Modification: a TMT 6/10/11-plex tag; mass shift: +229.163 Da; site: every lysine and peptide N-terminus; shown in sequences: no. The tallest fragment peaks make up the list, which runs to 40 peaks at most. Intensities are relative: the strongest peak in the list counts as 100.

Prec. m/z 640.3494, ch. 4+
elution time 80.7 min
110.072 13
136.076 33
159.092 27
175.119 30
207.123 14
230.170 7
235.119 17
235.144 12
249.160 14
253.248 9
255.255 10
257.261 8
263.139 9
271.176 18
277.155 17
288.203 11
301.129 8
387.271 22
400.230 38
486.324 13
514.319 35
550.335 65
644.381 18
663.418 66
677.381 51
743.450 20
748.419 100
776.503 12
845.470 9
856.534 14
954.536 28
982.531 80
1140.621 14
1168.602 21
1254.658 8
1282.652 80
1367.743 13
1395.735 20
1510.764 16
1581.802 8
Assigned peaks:
175.119  y1
288.203  y2
387.271  y3
550.335  y4
663.418  y5
776.503  y6
514.319  b3
677.381  b4
748.419  b5
845.470  b6
982.531  b7
1168.602  b8
1282.652  b9
1395.735  b10
1510.764  b11
1581.802  b12
271.176  y2-NH3
486.324  a3
954.536  a7
1140.621  a8
1254.658  a9
1367.743  a10
207.123  int PH-CO
235.119  int PH
235.144  int YV-CO
249.160  int IY-CO
263.139  int YV
277.155  int IY
301.129  int WN
110.072  Imm-H
136.076  Imm-Y
159.092  Imm-W
230.170  tag ion
Peptide call: NGIYAPHWNIN(deam)ANSLLYVIR
Posterior probability: 80%
Not ruled out: NGIYAPHWNINAN(deam)SLLYVIR [5%]
The fragments leave the site open.
Observed mass: 2557.368 Da

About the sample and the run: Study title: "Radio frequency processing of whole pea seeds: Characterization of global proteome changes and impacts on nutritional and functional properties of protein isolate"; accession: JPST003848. Sample organism: Lathyrus oleraceus subsp. oleraceus. The sample: material: seed protein isolate. The protein sample was treated with trypsin for digestion. Note that the instrument was Q Exactive.